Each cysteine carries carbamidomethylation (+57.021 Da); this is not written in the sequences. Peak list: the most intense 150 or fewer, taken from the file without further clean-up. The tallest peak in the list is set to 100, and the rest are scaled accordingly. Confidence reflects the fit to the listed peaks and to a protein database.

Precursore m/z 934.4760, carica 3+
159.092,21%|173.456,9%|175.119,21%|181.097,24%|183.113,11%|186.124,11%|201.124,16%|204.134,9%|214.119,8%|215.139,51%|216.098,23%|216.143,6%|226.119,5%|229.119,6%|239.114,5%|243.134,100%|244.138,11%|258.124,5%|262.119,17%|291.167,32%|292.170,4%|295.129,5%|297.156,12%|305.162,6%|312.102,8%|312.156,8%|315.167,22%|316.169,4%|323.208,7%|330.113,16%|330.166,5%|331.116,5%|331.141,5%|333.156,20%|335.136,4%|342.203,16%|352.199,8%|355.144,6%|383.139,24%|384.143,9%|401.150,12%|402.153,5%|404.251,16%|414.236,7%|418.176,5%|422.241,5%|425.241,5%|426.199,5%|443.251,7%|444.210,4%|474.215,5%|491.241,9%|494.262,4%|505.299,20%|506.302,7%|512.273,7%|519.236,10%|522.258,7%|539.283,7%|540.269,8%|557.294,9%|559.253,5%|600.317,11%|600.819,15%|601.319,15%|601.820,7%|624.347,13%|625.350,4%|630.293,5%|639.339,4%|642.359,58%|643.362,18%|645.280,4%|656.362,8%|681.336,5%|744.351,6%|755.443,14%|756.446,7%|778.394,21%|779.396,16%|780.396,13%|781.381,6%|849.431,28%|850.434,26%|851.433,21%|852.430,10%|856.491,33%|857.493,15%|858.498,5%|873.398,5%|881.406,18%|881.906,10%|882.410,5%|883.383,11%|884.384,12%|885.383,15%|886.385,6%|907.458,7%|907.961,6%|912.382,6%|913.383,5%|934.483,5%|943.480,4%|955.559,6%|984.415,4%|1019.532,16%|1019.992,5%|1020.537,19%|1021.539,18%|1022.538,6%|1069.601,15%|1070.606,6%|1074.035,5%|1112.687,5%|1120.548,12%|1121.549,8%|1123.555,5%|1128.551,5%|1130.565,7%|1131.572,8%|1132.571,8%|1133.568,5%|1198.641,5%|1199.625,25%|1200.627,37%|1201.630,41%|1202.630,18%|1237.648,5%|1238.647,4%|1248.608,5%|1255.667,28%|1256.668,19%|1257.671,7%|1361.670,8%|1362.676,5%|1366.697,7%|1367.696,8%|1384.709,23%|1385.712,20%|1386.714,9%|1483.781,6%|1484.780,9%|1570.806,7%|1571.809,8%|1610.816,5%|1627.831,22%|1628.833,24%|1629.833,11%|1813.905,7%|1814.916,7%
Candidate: LEVTNVGGFAWGSVEGENVTIHTISGK
Certainty: near certain, 99%
Modifications: none | Backbone bonds with an ion: 21 of 26 | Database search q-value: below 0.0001 | Taxon: Fusobacterium nucleatum
Interpreted peaks:
243.134: b2
642.359: y6
215.139: a2
856.491: y8
291.167: y3
1255.667: y12
1628.833: y16 13C
1384.709: y13
216.098: internal TN
315.167: internal VTN
1627.831: y16
159.092: Imm-W
505.299: y5
333.156: internal GGFA
1385.712: y13 13C
1256.668: y12 13C
643.362: y6 13C
262.119: internal GGF
201.124: internal VT
404.251: y4
342.203: b3
857.493: y8 13C
1069.601: y10
755.443: y7
624.347: y6-18
297.156: internal VTN-18
186.124: y2-18
183.113: internal VT-18
1629.833: y16 13C2
244.138: b2 13C
1484.780: y14 13C
557.294: b5
1386.714: y13 13C2
204.134: y2
656.362: b6
214.119: internal NV
540.269: b5-17
1367.696: y13-18 13C
352.199: internal TIH
312.156: internal EVT-18
1571.809: y15 13C
756.446: y7 13C
907.458: y17(2+)
1366.697: y13-18
1257.671: y12 13C2
443.251: b4
1570.806: y15
414.236: internal VTNV
1814.916: y17 13C
506.302: y5 13C
1813.905: y17
539.283: b5-18
229.119: internal EV
1483.781: y14
1070.606: y10 13C
955.559: y9
216.143: a2 13C
907.961: y17(2+) 13C
425.241: b4-18
1610.816: y16-17
258.124: internal AW
934.483: precursor(3+)
1237.648: y12-18
331.141: internal WGS
239.114: internal HT
1198.641: y11
858.498: y8 13C2
330.166: internal EVT
639.339: b6-17
1238.647: y12-18 13C
444.210: internal EVTN
292.170: y3 13C
316.169: internal VTN 13C
625.350: y6-18 13C

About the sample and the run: Organism: Fusobacterium nucleatum subsp. nucleatum ATCC 23726. Gel band excision with in-gel trypsin digestion, or reduction/alkylation, acetone precipitation, Lys-C/trypsin digestion of total protein; nanoLC-MS/MS on Orbitrap Fusion ETD with EASY-nLC 1000; MaxQuant label-free quantification. Conditions of this sample: strain: ATCC 23726; material: cells; genome: NZ_CP028109.1. The proteins underwent trypsin digestion. Instrument = Orbitrap Fusion; fragmentation = HCD.